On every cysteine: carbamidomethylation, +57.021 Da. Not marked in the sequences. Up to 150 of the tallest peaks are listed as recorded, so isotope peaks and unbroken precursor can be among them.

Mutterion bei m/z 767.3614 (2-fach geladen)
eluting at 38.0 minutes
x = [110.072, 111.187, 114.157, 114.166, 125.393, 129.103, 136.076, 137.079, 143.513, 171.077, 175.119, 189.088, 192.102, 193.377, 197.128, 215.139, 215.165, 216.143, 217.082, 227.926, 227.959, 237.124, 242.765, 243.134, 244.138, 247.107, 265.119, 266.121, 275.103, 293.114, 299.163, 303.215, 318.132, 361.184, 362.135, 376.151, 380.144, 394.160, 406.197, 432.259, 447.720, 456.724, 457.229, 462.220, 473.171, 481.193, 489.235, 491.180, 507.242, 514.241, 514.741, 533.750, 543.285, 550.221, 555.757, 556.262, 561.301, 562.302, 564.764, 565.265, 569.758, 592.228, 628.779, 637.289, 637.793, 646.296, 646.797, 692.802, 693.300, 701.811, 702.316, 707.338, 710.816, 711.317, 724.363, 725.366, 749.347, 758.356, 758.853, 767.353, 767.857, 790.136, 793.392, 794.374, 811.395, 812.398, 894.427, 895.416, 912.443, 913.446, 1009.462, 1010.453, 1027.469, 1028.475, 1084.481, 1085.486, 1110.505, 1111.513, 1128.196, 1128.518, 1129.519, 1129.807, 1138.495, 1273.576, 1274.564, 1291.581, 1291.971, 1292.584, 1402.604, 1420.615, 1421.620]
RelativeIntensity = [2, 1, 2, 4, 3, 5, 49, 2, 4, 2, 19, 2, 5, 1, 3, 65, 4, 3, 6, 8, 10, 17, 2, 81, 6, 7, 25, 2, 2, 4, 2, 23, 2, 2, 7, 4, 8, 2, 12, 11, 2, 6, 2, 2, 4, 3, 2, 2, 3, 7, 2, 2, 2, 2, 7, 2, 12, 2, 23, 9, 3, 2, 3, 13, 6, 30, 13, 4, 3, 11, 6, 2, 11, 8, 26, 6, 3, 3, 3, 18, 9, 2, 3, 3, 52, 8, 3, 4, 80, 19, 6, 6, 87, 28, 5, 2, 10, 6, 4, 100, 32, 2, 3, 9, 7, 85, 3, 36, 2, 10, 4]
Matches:
#1 LEYTDTSYEEKR: 0.99
Theoretical neutral mass: 1532.6995 Da; Precursor mass error: +5.7 ppm; Observed mass: 1532.708 Da; Cleavage: one end was not made by the enzyme
Interpreted peaks: y1 (175.119), y2 (303.215), y3 (432.259), y4 (561.301), y5 (724.363), y6 (811.395), y7 (912.443), y7(2+) (456.724), y8 (1027.469), y8(2+) (514.241), y9 (1128.518), y9(2+) (564.764), y10 (1291.581), y10(2+) (646.296), y11 (1420.615), y11(2+) (710.816), b2 (243.134), b3 (406.197), b4 (507.242), y4-H2O (543.285), y5-NH3 (707.338), y6-H2O (793.392), y6-NH3 (794.374), y7-H2O (894.427), y7-NH3 (895.416), y7-H2O(2+) (447.720), y8-H2O (1009.462), y9-H2O (1110.505), y9-H2O(2+) (555.757), y10-H2O (1273.576), y10-H2O(2+) (637.289), y11-H2O (1402.604), y11-H2O(2+) (701.811), b4-H2O (489.235), a2 (215.139), parent-H2O(2+) (758.356), parent(2+) (767.353), TS-H2O internal (171.077), TS internal (189.088), TD internal (217.082), YT-CO internal (237.124), YT-H2O internal (247.107), YT internal (265.119), EY-H2O internal (275.103), EY internal (293.114), TDT internal (318.132), YTD-H2O internal (362.135), EYT-H2O internal (376.151), YTD internal (380.144), EYT internal (394.160), YTDT internal (481.193), imm(Y) (136.076), imm(Y)+i (137.079), a2+i (216.143), b2+i (244.138), YT internal+i (266.121), y7(2+)+i (457.229), y8(2+)+i (514.741), y9-H2O(2+)+i (556.262), y4+i (562.302), y9(2+)+i (565.265), y10-H2O(2+)+i (637.793), y10(2+)+i (646.797), y11-H2O(2+)+i (702.316), y11(2+)+i (711.317), y5+i (725.366), parent-H2O(2+)+i (758.853), parent(2+)+i (767.857), y6+i (812.398), y7+i (913.446), y8+i (1028.475), y9-H2O+i (1111.513), y9+i (1129.519), y10+i (1292.584), y11+i (1421.620)

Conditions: Species in the dataset: Mus musculus and Heterocephalus glaber. Sample conditions: extract: in-gel tryptic digest. The proteins were cleaved with trypsin. Acquisition details: instrument Orbitrap Exploris 480, fragmentation HCD.